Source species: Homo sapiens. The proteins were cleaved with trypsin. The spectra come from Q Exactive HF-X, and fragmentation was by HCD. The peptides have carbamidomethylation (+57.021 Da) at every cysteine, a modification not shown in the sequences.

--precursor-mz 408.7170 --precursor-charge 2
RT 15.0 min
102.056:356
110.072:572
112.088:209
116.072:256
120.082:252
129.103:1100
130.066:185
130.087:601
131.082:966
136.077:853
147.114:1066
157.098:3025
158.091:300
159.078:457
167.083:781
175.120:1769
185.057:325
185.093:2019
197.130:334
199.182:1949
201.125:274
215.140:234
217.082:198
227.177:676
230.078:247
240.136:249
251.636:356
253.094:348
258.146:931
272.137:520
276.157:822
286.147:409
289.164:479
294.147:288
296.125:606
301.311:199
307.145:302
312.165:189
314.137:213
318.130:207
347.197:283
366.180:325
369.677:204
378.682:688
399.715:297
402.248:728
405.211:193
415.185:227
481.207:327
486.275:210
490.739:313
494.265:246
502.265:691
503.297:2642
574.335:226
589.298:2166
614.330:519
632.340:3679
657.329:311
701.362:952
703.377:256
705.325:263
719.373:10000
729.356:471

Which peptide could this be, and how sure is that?
PSETLNR [very strong]

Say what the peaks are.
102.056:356 imm. E
110.072:572 n/a
112.088:209 imm. R-NH3
116.072:256 n/a
120.082:252 n/a
129.103:1100 n/a
130.066:185 n/a
130.087:601 n/a
131.082:966 n/a
136.077:853 n/a
147.114:1066 n/a
157.098:3025 a2+
158.091:300 y1-NH3+
159.078:457 n/a
167.083:781 b2-H2O+
175.120:1769 y1+
185.057:325 n/a
185.093:2019 b2+
197.130:334 internal-TL-H2O
199.182:1949 n/a
201.125:274 n/a
215.140:234 internal-TL
217.082:198 internal-SE
227.177:676 n/a
230.078:247 n/a
240.136:249 n/a
251.636:356 n/a
253.094:348 n/a
258.146:931 n/a
272.137:520 y2-NH3+
276.157:822 n/a
286.147:409 n/a
289.164:479 y2+
294.147:288 n/a
296.125:606 b3-H2O+
301.311:199 n/a
307.145:302 n/a
312.165:189 n/a
314.137:213 b3+
318.130:207 internal-SET
347.197:283 n/a
366.180:325 n/a
369.677:204 n/a
378.682:688 n/a
399.715:297 precursor-H2O++
402.248:728 y3+
405.211:193 n/a
415.185:227 b4+
481.207:327 n/a
486.275:210 y4-NH3+
490.739:313 n/a
494.265:246 n/a
502.265:691 n/a
503.297:2642 y4+
574.335:226 n/a
589.298:2166 n/a
614.330:519 y5-H2O+
632.340:3679 y5+
657.329:311 n/a
701.362:952 y6-H2O+
703.377:256 n/a
705.325:263 n/a
719.373:10000 y6+
729.356:471 n/a

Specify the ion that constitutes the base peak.
m/z 719.373, ion y6+, the last 6 residues (SETLNR), charge 1+.

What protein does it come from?
Transforming growth factor-beta-induced protein ig-h3 (TGFBI, Q15582), residues 289 to 295.

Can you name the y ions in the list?
y1, y2, y3, y4, y5 and y6.

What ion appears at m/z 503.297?
m/z 503.297 is y4+: the last 4 residues (TLNR), charge 1+.